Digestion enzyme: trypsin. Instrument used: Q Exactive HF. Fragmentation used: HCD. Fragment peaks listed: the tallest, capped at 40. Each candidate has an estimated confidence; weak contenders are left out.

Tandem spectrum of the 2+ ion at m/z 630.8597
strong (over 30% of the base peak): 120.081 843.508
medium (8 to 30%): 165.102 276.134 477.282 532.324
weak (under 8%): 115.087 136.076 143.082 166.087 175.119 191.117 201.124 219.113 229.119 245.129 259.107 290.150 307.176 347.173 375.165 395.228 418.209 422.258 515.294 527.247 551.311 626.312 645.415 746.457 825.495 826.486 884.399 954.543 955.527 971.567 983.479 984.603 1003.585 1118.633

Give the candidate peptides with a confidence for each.
AAFQPTLPFLR, high

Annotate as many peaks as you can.
115.087 a2
120.081 imm F
143.082 b2
175.119 y1
191.117 internal-AF-CO
219.113 internal-AF
245.129 internal-PF
276.134 internal-FQ
290.150 b3
347.173 internal-AFQ
418.209 b4
422.258 y7²⁺
477.282 y8-H2O²⁺
515.294 y4-NH3
532.324 y4
551.311 y9-NH3²⁺
746.457 y6
825.495 y7-H2O
826.486 y7-NH3
843.508 y7
954.543 y8-NH3
971.567 y8
1118.633 y9

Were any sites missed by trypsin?
There are none.

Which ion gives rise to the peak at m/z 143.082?
That peak, m/z 143.082, is b2: the first 2 residues (AA), charge 1+.

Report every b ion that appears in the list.
b2, b3 and b4.

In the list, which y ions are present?
y1, y4, y6, y7, y8 and y9.